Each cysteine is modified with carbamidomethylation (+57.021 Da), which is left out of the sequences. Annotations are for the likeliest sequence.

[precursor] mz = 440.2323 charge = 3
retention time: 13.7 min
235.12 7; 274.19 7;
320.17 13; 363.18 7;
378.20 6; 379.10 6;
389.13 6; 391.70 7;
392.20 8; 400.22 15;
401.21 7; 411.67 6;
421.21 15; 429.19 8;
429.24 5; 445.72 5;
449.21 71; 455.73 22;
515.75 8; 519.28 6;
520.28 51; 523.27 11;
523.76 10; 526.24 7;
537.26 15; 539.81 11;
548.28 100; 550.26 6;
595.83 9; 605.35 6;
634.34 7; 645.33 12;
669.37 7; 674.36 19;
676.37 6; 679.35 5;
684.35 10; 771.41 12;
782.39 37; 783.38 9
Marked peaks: y5 (674.36); y6 +P (771.41); b2 +RY (320.17); b3 +E (449.21); b4 +V (548.28); b5 +P (645.33); b6 +H (782.39); b6++ (391.70); b7++ +Q (455.73); b8++ +Y (537.26); a3 (421.21); a4 (520.28); internal PHQ (363.18); internal HQY (429.19); internal PHQY (526.24)
Top candidate: RYEVPHQYVK, 99%
Mass error: -6.0 ppm
Intensity explained: 68%
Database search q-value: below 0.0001
Order taken from the database: R1-Y2, V9-K10

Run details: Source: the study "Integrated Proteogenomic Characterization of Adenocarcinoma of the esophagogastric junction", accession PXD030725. Sample source (organism): Homo sapiens. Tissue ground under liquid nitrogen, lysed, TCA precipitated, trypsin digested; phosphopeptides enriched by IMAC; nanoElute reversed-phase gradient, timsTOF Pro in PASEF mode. Sample details: material: esophagogastric junction tissue. Peptides were generated by digestion with trypsin.